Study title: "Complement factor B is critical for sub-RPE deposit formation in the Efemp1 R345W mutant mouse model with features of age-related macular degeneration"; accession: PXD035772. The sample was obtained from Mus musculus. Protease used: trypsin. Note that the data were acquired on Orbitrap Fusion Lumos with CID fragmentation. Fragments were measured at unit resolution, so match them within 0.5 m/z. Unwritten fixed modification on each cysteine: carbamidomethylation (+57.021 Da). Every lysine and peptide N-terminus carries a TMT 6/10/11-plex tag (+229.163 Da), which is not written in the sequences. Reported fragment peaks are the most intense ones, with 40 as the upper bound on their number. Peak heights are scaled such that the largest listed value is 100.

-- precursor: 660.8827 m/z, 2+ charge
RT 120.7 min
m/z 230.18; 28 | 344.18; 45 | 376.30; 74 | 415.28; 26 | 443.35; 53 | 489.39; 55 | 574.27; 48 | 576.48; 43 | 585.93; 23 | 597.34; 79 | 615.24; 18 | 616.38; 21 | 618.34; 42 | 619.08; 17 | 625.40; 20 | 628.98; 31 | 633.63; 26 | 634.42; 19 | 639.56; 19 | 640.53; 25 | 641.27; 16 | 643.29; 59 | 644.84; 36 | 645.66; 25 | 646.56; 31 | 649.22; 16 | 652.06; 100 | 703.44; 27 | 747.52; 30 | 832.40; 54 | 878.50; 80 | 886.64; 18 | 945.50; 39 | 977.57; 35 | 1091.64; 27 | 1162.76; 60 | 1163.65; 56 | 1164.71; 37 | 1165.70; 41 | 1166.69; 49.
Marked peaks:
* 376.30 = y(1) +K
* 489.39 = y(2) +L
* 618.34 = y(3) +E
* 747.52 = y(4) +E
* 878.50 = y(5) +M
* 977.57 = y(6) +V
* 344.18 = b(1) +N
* 443.35 = b(2) +V
* 574.27 = b(3) +M
* 703.44 = b(4) +E
* 832.40 = b(5) +E
* 945.50 = b(6) +L
* 415.28 = a(2)
* 652.06 = p-H2O++
Best candidate: NVMEELK
ID confidence: 99%
Other candidates: -
Formula: C52[13C]8H103N11[15N]2O17S; Monoisotopic mass: 1319.7525 Da; Intensity explained: 46%; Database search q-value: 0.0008